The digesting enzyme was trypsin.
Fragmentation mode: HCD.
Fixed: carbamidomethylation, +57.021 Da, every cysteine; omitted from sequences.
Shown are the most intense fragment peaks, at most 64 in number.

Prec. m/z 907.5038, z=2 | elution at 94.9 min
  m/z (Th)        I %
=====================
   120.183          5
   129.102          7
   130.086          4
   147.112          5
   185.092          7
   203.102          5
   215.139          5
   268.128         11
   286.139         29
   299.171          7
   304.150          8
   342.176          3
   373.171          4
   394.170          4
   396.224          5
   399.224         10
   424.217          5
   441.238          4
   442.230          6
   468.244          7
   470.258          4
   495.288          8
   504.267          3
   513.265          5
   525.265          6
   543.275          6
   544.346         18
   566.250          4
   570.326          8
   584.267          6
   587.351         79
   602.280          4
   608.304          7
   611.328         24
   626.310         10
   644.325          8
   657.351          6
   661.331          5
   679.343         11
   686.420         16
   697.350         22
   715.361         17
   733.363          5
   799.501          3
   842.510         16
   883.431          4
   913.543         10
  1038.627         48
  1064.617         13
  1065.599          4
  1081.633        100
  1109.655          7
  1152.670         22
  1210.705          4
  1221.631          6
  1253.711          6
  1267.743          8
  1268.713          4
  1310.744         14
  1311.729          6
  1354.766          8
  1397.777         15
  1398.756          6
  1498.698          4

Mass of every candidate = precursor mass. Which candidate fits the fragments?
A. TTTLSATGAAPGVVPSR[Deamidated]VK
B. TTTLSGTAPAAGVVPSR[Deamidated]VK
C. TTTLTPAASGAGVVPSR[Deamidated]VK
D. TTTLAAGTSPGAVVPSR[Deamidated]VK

B, that is, TTTLSGTAPAAGVVPSR[Deamidated]VK.

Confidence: fairly high, 90%
Assigned peaks: 147.112 = y1 +K | 587.351 = y5 | 686.420 = y6 +V | 842.510 = y8 +GV | 913.543 = y9 +A | 1081.633 = y11 +PA | 1152.670 = y12 +A | 1253.711 = y13 +T | 1310.744 = y14 +G | 1397.777 = y15 +S | 203.102 = b2 +TT | 304.150 = b3 +T | 504.267 = b5 +LS | 733.363 = b8 +GTA | 129.102 = y1-H2O | 130.086 = y1-NH3 | 570.326 = y5-NH3 | 1064.617 = y11-NH3 | 185.092 = b2-H2O | 286.139 = b3-H2O | 399.224 = b4-H2O | 543.275 = b6-H2O | 644.325 = b7-H2O | 715.361 = b8-H2O | 215.139 = internal-TL | 299.171 = internal-AAGV | 342.176 = internal-PSR[Deamidated] | 396.224 = internal-PAAGV | 495.288 = internal-PAAGVV